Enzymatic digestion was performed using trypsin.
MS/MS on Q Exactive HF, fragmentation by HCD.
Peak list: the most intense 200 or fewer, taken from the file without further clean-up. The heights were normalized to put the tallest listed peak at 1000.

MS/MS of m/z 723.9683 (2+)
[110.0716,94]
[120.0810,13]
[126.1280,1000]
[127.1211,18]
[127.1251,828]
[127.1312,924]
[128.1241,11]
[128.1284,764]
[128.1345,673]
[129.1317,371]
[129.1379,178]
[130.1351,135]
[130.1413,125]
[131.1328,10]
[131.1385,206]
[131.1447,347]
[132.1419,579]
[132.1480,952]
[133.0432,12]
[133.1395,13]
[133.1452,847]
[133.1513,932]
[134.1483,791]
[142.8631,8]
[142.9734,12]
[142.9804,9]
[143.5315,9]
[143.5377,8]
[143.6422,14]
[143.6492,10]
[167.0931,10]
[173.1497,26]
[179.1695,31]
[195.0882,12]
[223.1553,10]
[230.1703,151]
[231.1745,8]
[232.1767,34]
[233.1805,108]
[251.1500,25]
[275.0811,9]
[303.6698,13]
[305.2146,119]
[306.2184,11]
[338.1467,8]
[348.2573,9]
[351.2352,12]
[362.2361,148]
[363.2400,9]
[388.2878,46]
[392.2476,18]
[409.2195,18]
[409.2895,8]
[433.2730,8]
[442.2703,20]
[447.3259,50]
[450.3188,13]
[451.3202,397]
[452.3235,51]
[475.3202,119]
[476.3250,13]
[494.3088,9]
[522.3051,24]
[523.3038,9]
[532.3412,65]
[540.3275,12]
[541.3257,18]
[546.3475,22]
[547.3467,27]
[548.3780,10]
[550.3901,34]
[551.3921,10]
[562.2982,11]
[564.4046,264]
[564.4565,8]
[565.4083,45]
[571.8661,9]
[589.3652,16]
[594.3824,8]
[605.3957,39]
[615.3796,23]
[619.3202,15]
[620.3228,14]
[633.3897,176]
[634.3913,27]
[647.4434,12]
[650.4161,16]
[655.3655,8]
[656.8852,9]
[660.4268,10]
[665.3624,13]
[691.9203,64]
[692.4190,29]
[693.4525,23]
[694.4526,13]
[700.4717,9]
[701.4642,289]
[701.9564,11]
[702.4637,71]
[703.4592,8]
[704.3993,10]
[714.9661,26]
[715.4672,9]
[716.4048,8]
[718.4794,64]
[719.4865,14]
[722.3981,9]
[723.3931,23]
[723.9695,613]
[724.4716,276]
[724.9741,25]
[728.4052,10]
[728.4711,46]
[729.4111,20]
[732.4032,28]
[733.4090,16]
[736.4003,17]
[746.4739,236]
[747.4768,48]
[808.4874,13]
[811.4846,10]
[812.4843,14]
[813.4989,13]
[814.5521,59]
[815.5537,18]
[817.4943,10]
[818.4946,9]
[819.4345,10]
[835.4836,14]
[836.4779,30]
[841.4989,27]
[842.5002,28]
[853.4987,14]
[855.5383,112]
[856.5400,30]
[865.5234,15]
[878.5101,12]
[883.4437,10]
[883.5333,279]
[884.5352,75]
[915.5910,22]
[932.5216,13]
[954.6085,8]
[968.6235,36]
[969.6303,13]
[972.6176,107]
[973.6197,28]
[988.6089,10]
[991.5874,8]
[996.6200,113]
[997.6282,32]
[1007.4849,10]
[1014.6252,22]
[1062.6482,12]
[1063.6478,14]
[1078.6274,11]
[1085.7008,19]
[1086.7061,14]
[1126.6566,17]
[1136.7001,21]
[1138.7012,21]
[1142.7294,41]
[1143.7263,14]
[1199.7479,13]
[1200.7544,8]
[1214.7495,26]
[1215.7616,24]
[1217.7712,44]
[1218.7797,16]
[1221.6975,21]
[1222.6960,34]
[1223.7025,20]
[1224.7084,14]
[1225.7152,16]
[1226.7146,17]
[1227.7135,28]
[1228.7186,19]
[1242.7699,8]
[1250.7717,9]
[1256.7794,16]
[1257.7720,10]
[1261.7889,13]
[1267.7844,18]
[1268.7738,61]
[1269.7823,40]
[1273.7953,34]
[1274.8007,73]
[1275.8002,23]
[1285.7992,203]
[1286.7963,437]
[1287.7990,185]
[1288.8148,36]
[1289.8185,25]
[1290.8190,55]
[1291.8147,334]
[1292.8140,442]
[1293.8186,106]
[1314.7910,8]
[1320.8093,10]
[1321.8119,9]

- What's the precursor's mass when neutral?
  1445.922 Da, calculated as (m/z − 1.00728) × 2.

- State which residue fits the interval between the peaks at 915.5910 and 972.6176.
  It works out to 57.0266, which fits glycine (G) (residue mass 57.0215).

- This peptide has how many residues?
  Residue count: 8.

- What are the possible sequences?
  (+304.21)-GIGTLHLK(+304.21)
How sure: 99%

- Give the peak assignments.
  451.3202  y1
564.4046  y2
701.4642  y3
814.5521  y4
915.5910  y5
972.6176  y6
1085.7008  y7
362.2361  b1
475.3202  b2
532.3412  b3
633.3897  b4
746.4739  b5
883.5333  b6
442.2703  b6^2
996.6200  b7
954.6085  y6-H2O
615.3796  b4-H2O
865.5234  b6-H2O
447.3259  a2
605.3957  a4
718.4794  a5
855.5383  a6
968.6235  a7
714.9661  precursor-H2O^2
723.9695  precursor^2
223.1553  LH-CO internal
251.1500  LH internal
409.2195  GTLH internal
110.0716  immonium H
305.2146  whole tag
126.1280  tag reporter
127.1211  tag reporter
127.1251  tag reporter
127.1312  tag reporter
128.1241  tag reporter
128.1284  tag reporter
128.1345  tag reporter
129.1317  tag reporter
129.1379  tag reporter
130.1351  tag reporter
130.1413  tag reporter
131.1328  tag reporter
131.1385  tag reporter
131.1447  tag reporter
132.1419  tag reporter
132.1480  tag reporter
133.1395  tag reporter
133.1452  tag reporter
133.1513  tag reporter
134.1483  tag reporter
306.2184  whole tag M+1
363.2400  b1 M+1
452.3235  y1 M+1
476.3250  b2 M+1
565.4083  y2 M+1
634.3913  b4 M+1
702.4637  y3 M+1
715.4672  precursor-H2O^2 M+1
719.4865  a5 M+1
724.4716  precursor^2 M+1
724.9741  precursor^2 M+2
747.4768  b5 M+1
815.5537  y4 M+1
856.5400  a6 M+1
884.5352  b6 M+1
969.6303  a7 M+1
973.6197  y6 M+1
997.6282  b7 M+1
1086.7061  y7 M+1

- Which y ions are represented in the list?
  y1, y2, y3, y4, y5, y6 and y7.

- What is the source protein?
  Nuclear pore complex protein Nup50 (NUP50, Q9UKX7), residues 377 to 384.